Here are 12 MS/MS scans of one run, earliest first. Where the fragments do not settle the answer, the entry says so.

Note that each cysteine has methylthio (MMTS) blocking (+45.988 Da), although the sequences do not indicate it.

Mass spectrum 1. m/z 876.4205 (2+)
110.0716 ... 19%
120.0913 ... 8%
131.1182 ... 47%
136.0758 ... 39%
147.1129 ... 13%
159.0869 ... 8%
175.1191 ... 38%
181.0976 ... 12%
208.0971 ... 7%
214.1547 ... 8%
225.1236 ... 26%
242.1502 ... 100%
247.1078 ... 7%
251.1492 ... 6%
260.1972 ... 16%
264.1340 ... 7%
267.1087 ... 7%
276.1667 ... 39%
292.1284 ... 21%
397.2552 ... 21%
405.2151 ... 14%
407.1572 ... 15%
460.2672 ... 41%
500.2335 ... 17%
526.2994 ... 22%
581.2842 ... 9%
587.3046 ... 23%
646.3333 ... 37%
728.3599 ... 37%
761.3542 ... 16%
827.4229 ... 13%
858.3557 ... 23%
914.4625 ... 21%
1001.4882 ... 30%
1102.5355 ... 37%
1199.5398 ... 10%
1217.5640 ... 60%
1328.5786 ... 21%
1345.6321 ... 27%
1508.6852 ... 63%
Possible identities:
  LQYQDTSSVSDEHLK via the M+2 peak - firm, 99%
Peaks accounted for: 147.1129: y_1+, 260.1972: y_2+, 397.2552: y_3+, 526.2994: y_4+, 728.3599: y_6+, 827.4229: y_7+, 914.4625: y_8+, 1001.4882: y_9+, 1102.5355: y_10+, 1217.5640: y_11+, 1345.6321: y_12+, 1508.6852: y_13+, 242.1502: b_2+, 405.2151: b_3+, 1199.5398: y_11-H2O+, 1328.5786: y_12-NH3+, 225.1236: b_2-NH3+, 214.1547: a_2+, 251.1492: internal-HL, 264.1340: internal-QY-CO, 267.1087: internal-EH, 292.1284: internal-QY, 407.1572: internal-YQD, 110.0716: immonium H, 136.0758: immonium Y

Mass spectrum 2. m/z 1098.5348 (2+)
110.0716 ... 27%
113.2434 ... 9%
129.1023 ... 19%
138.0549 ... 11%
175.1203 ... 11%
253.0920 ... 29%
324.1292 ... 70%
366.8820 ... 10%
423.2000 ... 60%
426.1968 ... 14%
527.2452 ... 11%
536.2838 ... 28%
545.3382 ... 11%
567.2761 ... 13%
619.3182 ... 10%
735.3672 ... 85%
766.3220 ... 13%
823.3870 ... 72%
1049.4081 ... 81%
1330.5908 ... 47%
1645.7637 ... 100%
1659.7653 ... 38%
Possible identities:
  DHAVITVEPDQENSDEIRK via the M+1 peak - good, 90%
Peaks accounted for: 545.3382: y_4+, 1659.7653: y_14+, 253.0920: b_2+, 324.1292: b_3+, 423.2000: b_4+, 536.2838: b_5+, 129.1023: y_1-H2O+, 619.3182: b_6-H2O+, 110.0716: immonium H

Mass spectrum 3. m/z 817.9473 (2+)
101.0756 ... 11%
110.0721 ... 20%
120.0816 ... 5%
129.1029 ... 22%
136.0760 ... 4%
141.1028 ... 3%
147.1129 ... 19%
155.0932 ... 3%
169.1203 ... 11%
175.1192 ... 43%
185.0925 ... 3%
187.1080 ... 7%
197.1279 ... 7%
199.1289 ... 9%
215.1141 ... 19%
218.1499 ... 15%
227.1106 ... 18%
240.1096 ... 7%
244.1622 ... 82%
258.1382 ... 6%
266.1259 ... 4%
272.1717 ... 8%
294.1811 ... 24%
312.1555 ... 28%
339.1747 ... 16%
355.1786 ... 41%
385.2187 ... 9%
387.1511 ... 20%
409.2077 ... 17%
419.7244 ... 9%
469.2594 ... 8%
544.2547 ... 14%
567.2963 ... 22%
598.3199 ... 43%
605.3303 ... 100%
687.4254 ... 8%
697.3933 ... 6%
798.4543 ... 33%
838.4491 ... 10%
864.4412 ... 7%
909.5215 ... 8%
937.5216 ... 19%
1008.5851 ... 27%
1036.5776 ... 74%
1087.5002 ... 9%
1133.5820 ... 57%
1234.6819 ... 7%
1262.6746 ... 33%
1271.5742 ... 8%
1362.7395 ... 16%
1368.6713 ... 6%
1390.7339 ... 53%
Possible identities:
  VERPEVQVVPEQPK via the M+1 peak - firm, 99%
Peaks accounted for: 147.1129: y_1+, 598.3199: y_5+, 697.3933: y_6+, 385.2187: b_3+, 838.4491: b_7+, 419.7244: b_7++, 469.2594: b_8++, 1036.5776: b_9+, 1262.6746: b_11+, 1390.7339: b_12+, 129.1029: y_1-H2O+, 1008.5851: a_9+, 1234.6819: a_11+, 1362.7395: a_12+

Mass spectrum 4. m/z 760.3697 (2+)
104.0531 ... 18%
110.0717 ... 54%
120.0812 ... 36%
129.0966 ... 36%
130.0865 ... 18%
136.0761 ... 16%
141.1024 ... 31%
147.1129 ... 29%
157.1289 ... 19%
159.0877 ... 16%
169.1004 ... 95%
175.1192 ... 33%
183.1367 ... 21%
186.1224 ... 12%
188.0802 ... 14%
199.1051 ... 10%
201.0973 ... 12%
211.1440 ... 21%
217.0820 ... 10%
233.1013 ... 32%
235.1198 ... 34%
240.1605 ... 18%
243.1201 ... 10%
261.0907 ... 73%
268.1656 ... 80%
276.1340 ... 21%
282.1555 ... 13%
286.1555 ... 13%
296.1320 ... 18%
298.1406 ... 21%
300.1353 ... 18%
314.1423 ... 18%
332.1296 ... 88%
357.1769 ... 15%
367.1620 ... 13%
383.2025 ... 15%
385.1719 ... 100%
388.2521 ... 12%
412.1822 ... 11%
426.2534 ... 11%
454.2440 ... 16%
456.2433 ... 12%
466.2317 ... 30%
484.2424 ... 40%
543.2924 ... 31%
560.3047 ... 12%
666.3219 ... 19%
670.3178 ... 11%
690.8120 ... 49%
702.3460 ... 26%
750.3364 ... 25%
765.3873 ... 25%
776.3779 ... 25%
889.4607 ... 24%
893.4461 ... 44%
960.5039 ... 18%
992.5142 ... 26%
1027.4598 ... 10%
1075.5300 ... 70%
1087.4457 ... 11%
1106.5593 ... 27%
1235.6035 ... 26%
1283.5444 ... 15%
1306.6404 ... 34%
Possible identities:
  MEAIN(deam)ALSEGDLQK - firm, 99%
Peaks accounted for: 147.1129: y_1+, 388.2521: y_3+, 560.3047: y_5+, 776.3779: y_7+, 889.4607: y_8+, 960.5039: y_9+, 1075.5300: y_10+, 261.0907: b_2+, 332.1296: b_3+, 130.0865: y_1-NH3+, 357.1769: internal-DLQ, 104.0531: immonium M

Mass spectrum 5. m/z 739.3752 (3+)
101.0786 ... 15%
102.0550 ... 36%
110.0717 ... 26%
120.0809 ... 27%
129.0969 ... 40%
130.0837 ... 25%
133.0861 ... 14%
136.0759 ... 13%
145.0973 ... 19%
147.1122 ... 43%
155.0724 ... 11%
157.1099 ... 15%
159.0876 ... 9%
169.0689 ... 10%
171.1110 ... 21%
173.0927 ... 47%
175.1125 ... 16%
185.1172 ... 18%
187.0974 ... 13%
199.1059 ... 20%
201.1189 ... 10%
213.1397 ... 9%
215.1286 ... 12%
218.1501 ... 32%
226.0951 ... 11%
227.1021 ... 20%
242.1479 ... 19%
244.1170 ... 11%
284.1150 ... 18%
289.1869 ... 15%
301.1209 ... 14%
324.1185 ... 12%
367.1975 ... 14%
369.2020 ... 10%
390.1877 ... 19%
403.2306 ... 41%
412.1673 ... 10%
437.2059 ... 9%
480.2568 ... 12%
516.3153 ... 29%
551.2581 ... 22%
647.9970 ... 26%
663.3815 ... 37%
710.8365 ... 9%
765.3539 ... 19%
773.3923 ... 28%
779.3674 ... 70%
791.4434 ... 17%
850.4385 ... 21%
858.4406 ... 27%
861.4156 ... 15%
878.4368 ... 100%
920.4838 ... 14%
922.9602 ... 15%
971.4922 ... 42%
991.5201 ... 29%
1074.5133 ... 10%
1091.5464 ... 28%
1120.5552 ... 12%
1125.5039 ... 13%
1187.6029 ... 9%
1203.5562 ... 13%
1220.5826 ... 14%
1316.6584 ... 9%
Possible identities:
  TATPEGLSAAEEEELRAEIAK via the M+1 peak - firm, 99%
Peaks accounted for: 147.1122: y_1+, 218.1501: y_2+, 1187.6029: y_10+, 1316.6584: y_11+, 773.3923: y_14++, 858.4406: y_16++, 922.9602: y_17++, 971.4922: y_18++, 647.9970: y_18+++, 173.0927: b_2+, 878.4368: b_17++, 130.0837: y_1-NH3+, 145.0973: a_2+, 102.0550: immonium E

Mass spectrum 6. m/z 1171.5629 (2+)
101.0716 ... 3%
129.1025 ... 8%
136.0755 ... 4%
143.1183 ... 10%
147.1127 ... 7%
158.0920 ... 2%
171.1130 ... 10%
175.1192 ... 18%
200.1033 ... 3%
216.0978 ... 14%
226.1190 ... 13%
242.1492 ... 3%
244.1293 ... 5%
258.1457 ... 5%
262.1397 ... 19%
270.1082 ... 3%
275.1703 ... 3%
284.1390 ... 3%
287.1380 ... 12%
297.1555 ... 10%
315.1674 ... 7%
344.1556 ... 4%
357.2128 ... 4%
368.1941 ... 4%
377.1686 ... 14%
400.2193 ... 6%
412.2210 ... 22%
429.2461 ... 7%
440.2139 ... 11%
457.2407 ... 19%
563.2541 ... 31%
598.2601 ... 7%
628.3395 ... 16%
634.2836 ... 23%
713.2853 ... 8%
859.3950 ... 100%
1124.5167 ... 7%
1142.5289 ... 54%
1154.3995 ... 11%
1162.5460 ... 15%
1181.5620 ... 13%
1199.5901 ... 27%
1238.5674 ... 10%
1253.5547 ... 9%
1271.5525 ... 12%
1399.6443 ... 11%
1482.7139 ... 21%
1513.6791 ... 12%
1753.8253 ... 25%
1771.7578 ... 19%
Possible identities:
  GISQAIEENKEPWPQAWDDK via the M+1 peak - firm, 99%
Peaks accounted for: 147.1127: y_1+, 262.1397: y_2+, 377.1686: y_3+, 563.2541: y_4+, 634.2836: y_5+, 859.3950: y_7+, 1142.5289: y_9+, 1271.5525: y_10+, 1399.6443: y_11+, 171.1130: b_2+, 258.1457: b_3+, 457.2407: b_5+, 1199.5901: b_11+, 1482.7139: b_13+, 129.1025: y_1-H2O+, 244.1293: y_2-H2O+, 1124.5167: y_9-H2O+, 1253.5547: y_10-H2O+, 368.1941: b_4-H2O+, 440.2139: b_5-NH3+, 1181.5620: b_11-H2O+, 143.1183: a_2+, 429.2461: a_5+, 1162.5460: precursor-NH3++, 200.1033: internal-QA, 216.0978: internal-SQ, 226.1190: internal-PQ, 284.1390: internal-PW, 297.1555: internal-PQA, 400.2193: internal-ISQA, 598.2601: internal-PQAWD, 713.2853: internal-PQAWDD, 101.0716: immonium Q

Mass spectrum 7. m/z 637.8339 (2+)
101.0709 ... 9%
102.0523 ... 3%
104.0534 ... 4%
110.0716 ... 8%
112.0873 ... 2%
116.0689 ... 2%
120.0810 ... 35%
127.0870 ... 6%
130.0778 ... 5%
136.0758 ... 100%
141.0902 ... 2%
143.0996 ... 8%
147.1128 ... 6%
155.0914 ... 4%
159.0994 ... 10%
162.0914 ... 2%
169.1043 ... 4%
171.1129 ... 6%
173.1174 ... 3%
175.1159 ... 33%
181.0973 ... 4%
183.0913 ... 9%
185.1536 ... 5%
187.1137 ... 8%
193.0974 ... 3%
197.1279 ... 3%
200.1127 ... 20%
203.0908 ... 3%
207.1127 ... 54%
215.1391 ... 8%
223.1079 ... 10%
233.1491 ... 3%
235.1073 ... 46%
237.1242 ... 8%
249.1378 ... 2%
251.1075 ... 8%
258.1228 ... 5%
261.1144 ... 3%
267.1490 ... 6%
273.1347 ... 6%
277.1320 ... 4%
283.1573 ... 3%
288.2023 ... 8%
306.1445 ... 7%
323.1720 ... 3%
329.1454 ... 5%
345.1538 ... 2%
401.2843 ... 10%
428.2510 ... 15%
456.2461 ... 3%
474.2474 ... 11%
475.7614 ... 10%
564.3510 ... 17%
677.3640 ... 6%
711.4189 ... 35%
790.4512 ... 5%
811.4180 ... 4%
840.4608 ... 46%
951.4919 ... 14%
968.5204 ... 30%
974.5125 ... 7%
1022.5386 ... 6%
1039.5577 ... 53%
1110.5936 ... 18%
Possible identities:
  YAAQEFYLIR via the M+1 peak - firm, 99%
Peaks accounted for: 288.2023: y_2+, 401.2843: y_3+, 564.3510: y_4+, 711.4189: y_5+, 840.4608: y_6+, 968.5204: y_7+, 1039.5577: y_8+, 1110.5936: y_9+, 235.1073: b_2+, 306.1445: b_3+, 951.4919: y_7-NH3+, 475.7614: y_7-H2O++, 1022.5386: y_8-NH3+, 207.1127: a_2+, 329.1454: internal-AQE, 101.0709: immonium Q, 112.0873: immonium R-NH3, 120.0810: immonium F, 136.0758: immonium Y

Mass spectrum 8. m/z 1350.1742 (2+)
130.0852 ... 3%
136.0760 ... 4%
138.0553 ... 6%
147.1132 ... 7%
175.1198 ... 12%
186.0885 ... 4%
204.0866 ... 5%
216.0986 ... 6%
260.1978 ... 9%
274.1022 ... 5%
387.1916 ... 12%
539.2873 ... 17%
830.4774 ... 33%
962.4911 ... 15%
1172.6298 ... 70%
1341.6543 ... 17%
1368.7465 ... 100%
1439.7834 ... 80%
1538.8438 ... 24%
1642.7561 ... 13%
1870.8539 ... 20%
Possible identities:
  LSDALGTDEEQ(deam)VAPVPLSATEASAGIR via the M+1 peak - fair, 70%
  LSDALGTDEEQVAPVPLSATEASAGIR via the M+2 peak - speculative, 20%
Peaks accounted for, assuming the first: 175.1198: y_1+, 962.4911: y_10+, 1172.6298: y_12+, 1368.7465: y_14+, 1439.7834: y_15+, 1538.8438: y_16+, 387.1916: b_4+, 539.2873: b_6-H2O+, 216.0986: internal-SAG, 274.1022: internal-SDA

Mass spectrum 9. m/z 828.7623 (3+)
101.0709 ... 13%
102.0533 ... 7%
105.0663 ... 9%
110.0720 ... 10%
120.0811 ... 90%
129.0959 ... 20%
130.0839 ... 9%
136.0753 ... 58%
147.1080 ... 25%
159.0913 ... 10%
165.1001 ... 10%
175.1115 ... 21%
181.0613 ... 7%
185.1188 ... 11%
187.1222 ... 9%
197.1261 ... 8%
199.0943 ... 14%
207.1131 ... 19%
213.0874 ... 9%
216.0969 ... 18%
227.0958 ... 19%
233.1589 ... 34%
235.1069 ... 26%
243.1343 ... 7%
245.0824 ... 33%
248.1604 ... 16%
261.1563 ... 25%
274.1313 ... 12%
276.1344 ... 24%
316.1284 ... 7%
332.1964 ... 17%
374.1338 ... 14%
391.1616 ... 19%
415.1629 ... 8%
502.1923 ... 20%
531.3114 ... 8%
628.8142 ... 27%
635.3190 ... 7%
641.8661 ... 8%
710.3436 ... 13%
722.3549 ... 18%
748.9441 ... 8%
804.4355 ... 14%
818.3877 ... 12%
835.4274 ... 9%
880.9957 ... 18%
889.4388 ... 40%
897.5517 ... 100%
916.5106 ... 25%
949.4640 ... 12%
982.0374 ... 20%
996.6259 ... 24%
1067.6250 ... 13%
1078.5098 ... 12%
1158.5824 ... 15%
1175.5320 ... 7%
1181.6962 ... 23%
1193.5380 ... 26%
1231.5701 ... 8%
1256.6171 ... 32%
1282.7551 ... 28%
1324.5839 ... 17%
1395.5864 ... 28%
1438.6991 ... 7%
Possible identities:
  EDFQMATYTLTNAVPLRPSLSK via the M+2 peak - good, 90%
Peaks accounted for: 531.3114: y_5+, 897.5517: y_8+, 996.6259: y_9+, 1181.6962: y_11+, 1282.7551: y_12+, 641.8661: y_12++, 748.9441: y_14++, 880.9957: y_16++, 916.5106: y_17++, 982.0374: y_18++, 130.0839: y_1-NH3+, 374.1338: b_3-H2O+, 502.1923: b_4-H2O+, 102.0533: a_1+, 391.1616: internal-DFQ, 101.0709: immonium Q, 120.0811: immonium F, 136.0753: immonium Y

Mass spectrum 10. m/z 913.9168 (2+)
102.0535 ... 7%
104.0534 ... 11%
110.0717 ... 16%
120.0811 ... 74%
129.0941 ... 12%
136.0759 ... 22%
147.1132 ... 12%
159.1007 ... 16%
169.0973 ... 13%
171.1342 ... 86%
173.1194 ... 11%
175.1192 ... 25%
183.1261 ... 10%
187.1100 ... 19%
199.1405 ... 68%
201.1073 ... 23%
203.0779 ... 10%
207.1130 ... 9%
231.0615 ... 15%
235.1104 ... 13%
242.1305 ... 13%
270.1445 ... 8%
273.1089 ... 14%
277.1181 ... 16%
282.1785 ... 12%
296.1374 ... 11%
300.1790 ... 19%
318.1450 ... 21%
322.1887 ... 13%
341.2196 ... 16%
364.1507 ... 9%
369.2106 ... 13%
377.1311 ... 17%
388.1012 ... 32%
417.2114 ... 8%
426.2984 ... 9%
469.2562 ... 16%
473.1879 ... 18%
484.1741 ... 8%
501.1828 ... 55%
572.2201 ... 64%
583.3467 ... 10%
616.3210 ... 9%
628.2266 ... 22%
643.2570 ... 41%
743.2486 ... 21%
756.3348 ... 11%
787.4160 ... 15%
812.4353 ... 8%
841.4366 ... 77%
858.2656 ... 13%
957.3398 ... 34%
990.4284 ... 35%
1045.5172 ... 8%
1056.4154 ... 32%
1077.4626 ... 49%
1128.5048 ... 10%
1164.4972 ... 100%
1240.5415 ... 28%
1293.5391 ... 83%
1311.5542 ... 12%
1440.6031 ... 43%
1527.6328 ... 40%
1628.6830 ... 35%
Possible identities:
  VVTSFESSCPQFFFR - firm, 99%
Peaks accounted for: 175.1192: y_1+, 322.1887: y_2+, 469.2562: y_3+, 616.3210: y_4+, 841.4366: y_6+, 990.4284: y_7+, 1077.4626: y_8+, 1164.4972: y_9+, 1293.5391: y_10+, 1440.6031: y_11+, 1527.6328: y_12+, 1628.6830: y_13+, 199.1405: b_2+, 282.1785: b_3-H2O+, 369.2106: b_4-H2O+, 277.1181: internal-FE, 364.1507: internal-SFE, 102.0535: immonium E, 120.0811: immonium F

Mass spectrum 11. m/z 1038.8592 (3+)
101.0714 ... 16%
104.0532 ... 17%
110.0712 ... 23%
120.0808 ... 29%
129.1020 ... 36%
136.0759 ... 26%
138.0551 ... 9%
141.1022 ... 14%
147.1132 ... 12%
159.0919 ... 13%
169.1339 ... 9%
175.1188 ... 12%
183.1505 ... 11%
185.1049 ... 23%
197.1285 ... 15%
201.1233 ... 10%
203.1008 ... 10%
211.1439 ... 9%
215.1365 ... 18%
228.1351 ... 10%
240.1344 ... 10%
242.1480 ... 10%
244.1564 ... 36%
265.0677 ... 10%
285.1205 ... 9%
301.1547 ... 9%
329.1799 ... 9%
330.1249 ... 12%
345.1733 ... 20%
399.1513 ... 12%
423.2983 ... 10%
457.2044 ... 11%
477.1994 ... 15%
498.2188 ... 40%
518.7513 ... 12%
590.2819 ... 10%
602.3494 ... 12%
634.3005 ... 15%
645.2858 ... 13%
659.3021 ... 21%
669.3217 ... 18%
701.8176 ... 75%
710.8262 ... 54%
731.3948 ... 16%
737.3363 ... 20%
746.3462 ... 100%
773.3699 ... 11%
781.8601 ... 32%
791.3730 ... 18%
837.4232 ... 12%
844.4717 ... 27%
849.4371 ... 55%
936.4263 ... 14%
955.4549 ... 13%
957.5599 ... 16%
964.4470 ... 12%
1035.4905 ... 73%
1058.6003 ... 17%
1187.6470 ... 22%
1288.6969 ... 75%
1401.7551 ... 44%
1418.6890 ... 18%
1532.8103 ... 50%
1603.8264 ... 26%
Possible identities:
  APGFGGFGSSAVSGGTTAAMITETIIETEKPK via the M+2 peak - good, 90%
Peaks accounted for: 147.1132: y_1+, 602.3494: y_5+, 731.3948: y_6+, 844.4717: y_7+, 957.5599: y_8+, 1058.6003: y_9+, 1187.6470: y_10+, 1288.6969: y_11+, 1532.8103: y_13+, 634.3005: b_7+, 936.4263: b_11+, 1035.4905: b_12+, 129.1020: y_1-H2O+, 242.1480: y_4-H2O++, 141.1022: a_2+, 345.1733: internal-SSAV, 104.0532: immonium M, 120.0808: immonium F

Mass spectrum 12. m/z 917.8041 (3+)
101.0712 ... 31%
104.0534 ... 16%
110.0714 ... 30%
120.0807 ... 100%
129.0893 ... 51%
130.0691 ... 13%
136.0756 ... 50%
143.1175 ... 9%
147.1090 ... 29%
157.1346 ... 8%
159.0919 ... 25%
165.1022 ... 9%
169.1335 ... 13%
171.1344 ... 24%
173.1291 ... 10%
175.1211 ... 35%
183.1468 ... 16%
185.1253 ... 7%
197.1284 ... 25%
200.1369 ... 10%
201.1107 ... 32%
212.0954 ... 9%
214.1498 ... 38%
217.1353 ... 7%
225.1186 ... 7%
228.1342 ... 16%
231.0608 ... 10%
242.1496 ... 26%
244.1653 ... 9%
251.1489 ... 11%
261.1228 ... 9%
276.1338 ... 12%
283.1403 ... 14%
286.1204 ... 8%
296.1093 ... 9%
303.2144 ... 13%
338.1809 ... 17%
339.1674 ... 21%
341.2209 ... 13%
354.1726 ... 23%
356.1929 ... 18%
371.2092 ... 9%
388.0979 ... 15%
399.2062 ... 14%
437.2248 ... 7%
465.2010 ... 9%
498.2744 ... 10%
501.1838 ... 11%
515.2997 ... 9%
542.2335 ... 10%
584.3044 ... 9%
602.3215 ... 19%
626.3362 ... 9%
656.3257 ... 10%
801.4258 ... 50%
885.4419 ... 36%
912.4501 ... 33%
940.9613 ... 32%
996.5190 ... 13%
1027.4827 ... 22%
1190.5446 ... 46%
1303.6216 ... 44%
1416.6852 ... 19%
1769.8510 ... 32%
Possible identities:
  QINPMGLVQPANAILYDFYSPDRK via the M+1 peak - good, 90%
Peaks accounted for: 303.2144: y_2+, 515.2997: y_4+, 602.3215: y_5+, 912.4501: y_7+, 1027.4827: y_8+, 1190.5446: y_9+, 1303.6216: y_10+, 1769.8510: y_15+, 885.4419: y_15++, 242.1496: b_2+, 356.1929: b_3+, 201.1107: y_3-NH3++, 498.2744: y_4-NH3+, 584.3044: y_5-H2O+, 940.9613: y_16-NH3++, 338.1809: b_3-H2O+, 339.1674: b_3-NH3+, 101.0712: a_1+, 200.1369: internal-IN-CO, 228.1342: internal-IN, 283.1403: internal-PAN, 286.1204: internal-PMG, 399.2062: internal-PMGL, 104.0534: immonium M, 120.0807: immonium F, 136.0756: immonium Y

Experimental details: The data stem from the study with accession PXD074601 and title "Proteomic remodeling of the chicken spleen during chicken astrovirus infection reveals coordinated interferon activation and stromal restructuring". The biological source of the sample is Gallus gallus. The sample: strain: specific-pathogen-free White Leghorn; material: spleen; time: 4 days post-infection. Digest: trypsin. Analysis was carried out on Q Exactive.